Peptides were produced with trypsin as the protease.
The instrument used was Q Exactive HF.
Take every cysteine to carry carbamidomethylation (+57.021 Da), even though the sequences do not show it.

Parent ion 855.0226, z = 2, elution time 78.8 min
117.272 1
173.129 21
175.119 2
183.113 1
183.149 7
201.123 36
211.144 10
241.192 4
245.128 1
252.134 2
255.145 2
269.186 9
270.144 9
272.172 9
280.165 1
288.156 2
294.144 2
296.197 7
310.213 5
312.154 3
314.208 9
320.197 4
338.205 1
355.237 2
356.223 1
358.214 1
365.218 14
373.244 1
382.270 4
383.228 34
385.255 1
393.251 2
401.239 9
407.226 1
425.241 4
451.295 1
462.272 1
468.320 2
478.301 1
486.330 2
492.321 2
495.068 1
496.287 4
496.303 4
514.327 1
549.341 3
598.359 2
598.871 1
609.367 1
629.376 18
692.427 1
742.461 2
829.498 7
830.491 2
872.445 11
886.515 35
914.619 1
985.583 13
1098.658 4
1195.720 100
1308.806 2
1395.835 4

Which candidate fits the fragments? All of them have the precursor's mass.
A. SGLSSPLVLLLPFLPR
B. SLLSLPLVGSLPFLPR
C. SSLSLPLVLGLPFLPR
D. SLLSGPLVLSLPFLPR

B = SLLSLPLVGSLPFLPR. Match counts for b and y ions: 5 for A, 17 for B, 6 for C and 11 for D.

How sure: very high, 99%
Explained peaks: y1 at 175.119 | y2 at 272.172 | y3 at 385.255 | y5 at 629.376 | y6 at 742.461 | y7 at 829.498 | y8 at 886.515 | y9 at 985.583 | y10 at 1098.658 | y11 at 1195.720 | y11^2 at 598.359 | y12 at 1308.806 | y13 at 1395.835 | b2 at 201.123 | b3 at 314.208 | b4 at 401.239 | b5 at 514.327 | y2-NH3 at 255.145 | b2-H2O at 183.113 | b3-H2O at 296.197 | b4-H2O at 383.228 | a2 at 173.129 | a4 at 373.244 | a5 at 486.330 | internal LP-CO at 183.149 | internal LP at 211.144 | internal PF at 245.128 | internal PLV at 310.213 | internal LPF at 358.214